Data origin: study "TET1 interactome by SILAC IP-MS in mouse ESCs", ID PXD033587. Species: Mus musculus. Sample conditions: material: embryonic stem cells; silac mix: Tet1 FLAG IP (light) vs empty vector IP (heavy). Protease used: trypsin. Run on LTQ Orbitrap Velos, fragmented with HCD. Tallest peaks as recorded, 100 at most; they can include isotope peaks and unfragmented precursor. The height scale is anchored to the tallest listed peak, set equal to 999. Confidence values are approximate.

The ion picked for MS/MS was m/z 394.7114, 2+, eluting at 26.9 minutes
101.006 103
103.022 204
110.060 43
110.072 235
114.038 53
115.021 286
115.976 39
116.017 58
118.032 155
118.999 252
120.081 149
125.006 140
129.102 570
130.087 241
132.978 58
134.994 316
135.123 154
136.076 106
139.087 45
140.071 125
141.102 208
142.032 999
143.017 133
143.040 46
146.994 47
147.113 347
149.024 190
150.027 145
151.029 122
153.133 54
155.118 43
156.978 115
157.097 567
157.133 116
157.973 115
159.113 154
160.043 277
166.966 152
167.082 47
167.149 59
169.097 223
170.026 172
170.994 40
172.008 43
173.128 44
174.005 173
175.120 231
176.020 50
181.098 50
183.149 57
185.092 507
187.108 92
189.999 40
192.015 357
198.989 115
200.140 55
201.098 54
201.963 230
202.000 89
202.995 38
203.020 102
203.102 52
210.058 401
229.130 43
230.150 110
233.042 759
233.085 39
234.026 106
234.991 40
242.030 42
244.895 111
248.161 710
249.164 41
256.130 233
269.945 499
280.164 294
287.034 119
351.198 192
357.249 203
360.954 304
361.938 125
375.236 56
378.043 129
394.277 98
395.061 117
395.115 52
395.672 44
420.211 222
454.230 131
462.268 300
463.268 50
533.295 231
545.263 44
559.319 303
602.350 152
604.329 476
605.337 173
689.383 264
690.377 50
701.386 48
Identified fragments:
m/z 147.113: y(1) +K
m/z 248.161: y(2) +T
m/z 420.211: y(4) +GD
m/z 533.295: y(5) +L
m/z 604.329: y(6) +A
m/z 701.386: y(7) +P
m/z 351.198: y(7) 2+
m/z 185.092: b(2) +SP
m/z 256.130: b(3) +A
m/z 129.102: y(1)-H2O
m/z 130.087: y(1)-NH3
m/z 230.150: y(2)-H2O
m/z 167.082: b(2)-H2O
m/z 157.097: a(2)
m/z 454.230: int(PALGD)
m/z 249.164: y(2) 13C
m/z 605.337: y(6) 13C
Candidate: SPALGDTK (confidence 99%)
Formula: C33H57N9O13
Calculated monoisotopic mass: 787.4076 Da
Share of listed intensity explained: 28%
Cleavages seen: 6 of 7
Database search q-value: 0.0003
Source protein: DNA mismatch repair protein Msh6 (Msh6, P54276)
Species: Mus musculus
Order not shown by the fragments: G5-D6